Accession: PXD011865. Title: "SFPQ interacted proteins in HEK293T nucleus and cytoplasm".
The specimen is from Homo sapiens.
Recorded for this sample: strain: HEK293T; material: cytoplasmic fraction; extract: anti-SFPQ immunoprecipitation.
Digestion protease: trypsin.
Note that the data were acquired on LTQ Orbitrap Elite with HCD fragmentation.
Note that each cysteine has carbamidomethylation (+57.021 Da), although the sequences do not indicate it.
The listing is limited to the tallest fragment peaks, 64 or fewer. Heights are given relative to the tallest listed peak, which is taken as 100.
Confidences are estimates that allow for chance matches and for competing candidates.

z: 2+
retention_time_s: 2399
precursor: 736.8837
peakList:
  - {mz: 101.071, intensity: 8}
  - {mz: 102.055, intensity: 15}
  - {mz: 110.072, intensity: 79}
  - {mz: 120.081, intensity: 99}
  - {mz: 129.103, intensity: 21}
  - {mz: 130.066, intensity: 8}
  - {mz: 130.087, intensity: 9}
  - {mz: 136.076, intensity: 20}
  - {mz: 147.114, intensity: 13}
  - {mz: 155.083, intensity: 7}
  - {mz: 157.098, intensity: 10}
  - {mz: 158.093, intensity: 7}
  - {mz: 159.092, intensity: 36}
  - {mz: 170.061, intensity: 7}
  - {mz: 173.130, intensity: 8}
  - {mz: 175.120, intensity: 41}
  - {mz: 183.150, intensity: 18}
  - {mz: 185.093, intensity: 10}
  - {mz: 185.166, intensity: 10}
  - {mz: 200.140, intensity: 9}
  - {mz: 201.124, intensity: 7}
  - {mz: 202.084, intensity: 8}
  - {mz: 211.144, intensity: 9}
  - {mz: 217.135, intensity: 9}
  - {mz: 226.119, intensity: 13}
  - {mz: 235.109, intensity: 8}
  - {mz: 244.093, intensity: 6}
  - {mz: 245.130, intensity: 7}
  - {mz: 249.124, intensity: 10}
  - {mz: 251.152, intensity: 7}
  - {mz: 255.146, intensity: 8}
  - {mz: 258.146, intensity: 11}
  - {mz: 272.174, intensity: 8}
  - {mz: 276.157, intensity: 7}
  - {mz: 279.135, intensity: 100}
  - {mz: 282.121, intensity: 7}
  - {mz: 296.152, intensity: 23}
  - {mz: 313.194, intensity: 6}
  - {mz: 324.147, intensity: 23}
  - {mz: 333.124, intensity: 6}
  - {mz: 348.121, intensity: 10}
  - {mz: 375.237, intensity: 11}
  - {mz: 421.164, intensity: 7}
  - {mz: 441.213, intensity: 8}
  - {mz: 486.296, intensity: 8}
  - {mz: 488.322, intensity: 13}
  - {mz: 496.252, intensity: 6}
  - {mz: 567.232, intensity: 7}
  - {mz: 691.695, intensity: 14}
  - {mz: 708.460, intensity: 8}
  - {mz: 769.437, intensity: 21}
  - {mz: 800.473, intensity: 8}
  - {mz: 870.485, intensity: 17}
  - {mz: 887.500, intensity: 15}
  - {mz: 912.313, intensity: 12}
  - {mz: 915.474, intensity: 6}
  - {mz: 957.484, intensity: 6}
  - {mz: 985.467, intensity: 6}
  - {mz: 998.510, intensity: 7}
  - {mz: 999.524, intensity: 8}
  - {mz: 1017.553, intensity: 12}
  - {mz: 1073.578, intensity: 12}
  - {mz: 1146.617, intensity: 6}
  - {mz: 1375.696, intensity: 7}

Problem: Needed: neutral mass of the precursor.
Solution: Using (m/z − 1.00728) × 2, the mass is 1471.753 Da.

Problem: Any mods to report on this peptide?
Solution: No, there is none to report.

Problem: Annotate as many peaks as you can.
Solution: {"y1 +R": 175.120, "y2 +P": 272.174, "y8": 800.473, "y9 +S": 887.500, "y10 +W": 1073.578, "y14": 1375.696, "b2 +PS": 185.093, "y1-17": 158.093, "y2-17": 255.146, "a2": 157.098, "imm(W)": 159.092}

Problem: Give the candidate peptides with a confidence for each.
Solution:
* PSGGTWSSVVSGVPR (99%)